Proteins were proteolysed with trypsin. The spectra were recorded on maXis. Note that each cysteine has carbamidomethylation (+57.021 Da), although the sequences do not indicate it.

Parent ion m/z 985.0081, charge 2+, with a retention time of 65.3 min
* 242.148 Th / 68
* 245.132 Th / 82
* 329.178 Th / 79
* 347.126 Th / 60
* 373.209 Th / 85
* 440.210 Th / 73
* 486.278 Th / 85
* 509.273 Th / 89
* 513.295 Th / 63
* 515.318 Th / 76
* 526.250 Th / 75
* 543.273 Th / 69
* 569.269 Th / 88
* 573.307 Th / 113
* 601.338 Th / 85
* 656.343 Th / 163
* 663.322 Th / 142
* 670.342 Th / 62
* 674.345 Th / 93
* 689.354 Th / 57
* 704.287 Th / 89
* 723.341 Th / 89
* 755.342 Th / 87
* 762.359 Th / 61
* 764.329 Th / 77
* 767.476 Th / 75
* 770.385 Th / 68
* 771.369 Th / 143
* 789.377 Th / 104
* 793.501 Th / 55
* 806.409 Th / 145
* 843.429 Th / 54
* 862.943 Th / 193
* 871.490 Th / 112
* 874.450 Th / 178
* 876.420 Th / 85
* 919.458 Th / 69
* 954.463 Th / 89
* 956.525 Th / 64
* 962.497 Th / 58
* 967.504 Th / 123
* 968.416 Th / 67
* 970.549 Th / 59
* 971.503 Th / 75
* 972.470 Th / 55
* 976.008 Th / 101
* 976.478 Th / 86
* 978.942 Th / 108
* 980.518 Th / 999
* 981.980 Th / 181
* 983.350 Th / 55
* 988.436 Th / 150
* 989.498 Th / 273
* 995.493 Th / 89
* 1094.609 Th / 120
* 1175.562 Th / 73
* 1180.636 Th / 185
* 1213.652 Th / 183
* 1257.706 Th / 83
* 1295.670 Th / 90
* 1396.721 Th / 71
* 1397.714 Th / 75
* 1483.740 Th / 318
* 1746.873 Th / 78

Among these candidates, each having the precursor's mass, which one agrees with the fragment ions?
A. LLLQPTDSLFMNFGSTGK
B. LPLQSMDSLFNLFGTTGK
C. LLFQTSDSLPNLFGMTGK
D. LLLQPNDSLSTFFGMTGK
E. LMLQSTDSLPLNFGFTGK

Option E: LMLQSTDSLPLNFGFTGK. Matched ions (b and y): 1 for A, 0 for B, 0 for C, 1 for D and 17 for E.

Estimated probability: 0.99
Peak identities: 242.148 (int LQ) | 245.132 (b(2)) | 486.278 (b(4)) | 509.273 (y(5)) | 573.307 (b(5)) | 656.343 (y(6)) | 674.345 (b(6)) | 770.385 (y(7)) | 771.369 (b(7)-H2O) | 789.377 (b(7)) | 806.409 (y(15)^2) | 862.943 (y(16)^2) | 876.420 (b(8)) | 919.458 (y(17)-H2O^2) | 962.497 (y(9)-H2O) | 971.503 (b(9)-H2O) | 972.470 (b(9)-NH3) | 976.008 (p-H2O^2) | 976.478 (p-NH3^2) | 980.518 (y(9)) | 989.498 (b(9)) | 1180.636 (y(11)) | 1295.670 (y(12)) | 1396.721 (y(13)) | 1397.714 (y(13) M+1) | 1483.740 (y(14))